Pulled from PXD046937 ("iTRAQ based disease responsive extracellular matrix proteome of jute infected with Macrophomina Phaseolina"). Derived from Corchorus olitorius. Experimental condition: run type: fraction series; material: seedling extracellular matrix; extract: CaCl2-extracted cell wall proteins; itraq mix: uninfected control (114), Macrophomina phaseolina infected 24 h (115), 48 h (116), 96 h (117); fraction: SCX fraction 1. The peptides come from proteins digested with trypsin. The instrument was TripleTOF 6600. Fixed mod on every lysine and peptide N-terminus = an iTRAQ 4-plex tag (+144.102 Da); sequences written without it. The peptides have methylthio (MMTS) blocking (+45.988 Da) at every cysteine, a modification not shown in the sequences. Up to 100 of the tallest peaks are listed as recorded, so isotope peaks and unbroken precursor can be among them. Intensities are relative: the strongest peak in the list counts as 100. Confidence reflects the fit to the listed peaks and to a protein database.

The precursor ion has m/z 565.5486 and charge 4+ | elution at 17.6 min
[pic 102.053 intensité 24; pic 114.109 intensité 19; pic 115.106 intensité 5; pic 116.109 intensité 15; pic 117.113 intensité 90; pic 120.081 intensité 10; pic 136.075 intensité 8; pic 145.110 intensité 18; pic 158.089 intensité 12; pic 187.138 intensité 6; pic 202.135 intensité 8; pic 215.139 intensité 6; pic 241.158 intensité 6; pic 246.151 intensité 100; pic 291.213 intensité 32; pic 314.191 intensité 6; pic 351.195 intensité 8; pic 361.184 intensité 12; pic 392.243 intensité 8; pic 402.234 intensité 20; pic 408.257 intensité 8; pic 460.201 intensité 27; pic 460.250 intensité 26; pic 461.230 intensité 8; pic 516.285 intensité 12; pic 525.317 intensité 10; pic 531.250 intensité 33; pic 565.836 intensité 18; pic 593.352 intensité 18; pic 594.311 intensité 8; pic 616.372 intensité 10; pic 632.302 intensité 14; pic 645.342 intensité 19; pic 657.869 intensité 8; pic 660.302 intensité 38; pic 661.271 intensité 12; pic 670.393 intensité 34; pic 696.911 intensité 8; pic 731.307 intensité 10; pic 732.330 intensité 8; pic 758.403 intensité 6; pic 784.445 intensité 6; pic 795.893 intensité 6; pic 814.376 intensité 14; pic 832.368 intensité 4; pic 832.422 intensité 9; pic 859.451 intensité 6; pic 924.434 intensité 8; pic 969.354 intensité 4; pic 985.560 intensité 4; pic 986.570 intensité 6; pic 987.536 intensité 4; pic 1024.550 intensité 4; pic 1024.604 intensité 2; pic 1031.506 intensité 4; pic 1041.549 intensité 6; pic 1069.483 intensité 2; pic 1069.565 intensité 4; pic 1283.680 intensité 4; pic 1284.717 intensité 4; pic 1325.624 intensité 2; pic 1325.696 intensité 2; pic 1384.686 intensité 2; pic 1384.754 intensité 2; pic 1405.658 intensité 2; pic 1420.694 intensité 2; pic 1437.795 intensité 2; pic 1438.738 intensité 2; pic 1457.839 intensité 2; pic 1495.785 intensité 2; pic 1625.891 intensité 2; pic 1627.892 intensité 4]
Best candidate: GEEAEATIEKENPLVDAR [secure]
Mass error: +0.8 ppm
Explained intensity: 52%
From protein: Proteinase inhibitor I13, potato inhibitor I (COLO4_12160, A0A1R3K1Z8)
Protein positions: 19-36
Precursor neutral mass: 2258.165 Da
Residues whose order the peaks leave open: G1-A4, A6-T7, K10-E11, P13-L14, A17-R18
Peak labels: 246.151 -> y2+, 361.184 -> y3+, 460.250 -> y4+, 670.393 -> y6+, 784.445 -> y7+, 593.352 -> y9++, 657.869 -> y10++, 531.250 -> b4+, 660.302 -> b5+, 832.368 -> b7+, 814.376 -> b7-H2O+, 632.302 -> a5+, 145.110 -> cleaved tag, 114.109 -> reporter ion, 115.106 -> reporter ion, 116.109 -> reporter ion, 117.113 -> reporter ion